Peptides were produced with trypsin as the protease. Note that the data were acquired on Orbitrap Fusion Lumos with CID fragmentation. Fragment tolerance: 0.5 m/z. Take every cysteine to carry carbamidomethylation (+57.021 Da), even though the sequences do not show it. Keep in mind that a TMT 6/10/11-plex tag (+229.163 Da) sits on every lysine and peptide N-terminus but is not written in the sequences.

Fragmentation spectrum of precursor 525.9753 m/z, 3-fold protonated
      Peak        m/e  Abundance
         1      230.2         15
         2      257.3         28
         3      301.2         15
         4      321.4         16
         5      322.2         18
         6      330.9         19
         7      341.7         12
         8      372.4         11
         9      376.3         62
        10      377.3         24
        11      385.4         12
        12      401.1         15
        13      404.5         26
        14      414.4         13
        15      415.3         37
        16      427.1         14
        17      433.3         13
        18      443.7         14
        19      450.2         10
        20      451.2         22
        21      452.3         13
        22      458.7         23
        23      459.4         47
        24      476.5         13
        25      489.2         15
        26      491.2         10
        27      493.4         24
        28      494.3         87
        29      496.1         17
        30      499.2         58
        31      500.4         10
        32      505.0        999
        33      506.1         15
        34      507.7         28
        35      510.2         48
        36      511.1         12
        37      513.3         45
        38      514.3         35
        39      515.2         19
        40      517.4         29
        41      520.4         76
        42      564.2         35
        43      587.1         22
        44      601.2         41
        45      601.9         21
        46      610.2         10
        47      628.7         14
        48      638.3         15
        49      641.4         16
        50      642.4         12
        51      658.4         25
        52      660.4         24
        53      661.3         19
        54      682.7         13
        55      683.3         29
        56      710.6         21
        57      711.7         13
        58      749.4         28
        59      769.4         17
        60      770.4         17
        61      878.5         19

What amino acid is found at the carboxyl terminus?
Lysine, K.

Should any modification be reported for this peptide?
Yes. On the peptide: oxidation on M6.

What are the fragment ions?
ion	m/z
y2(2+)	257.3
y1	376.3
y4(2+)	404.5
b6(2+)	458.7
y2	513.3
y3	660.4

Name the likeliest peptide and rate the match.
AINLQM[Oxidation]FHK, very strong, 99%

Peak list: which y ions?
y1, y2, y3 and y4.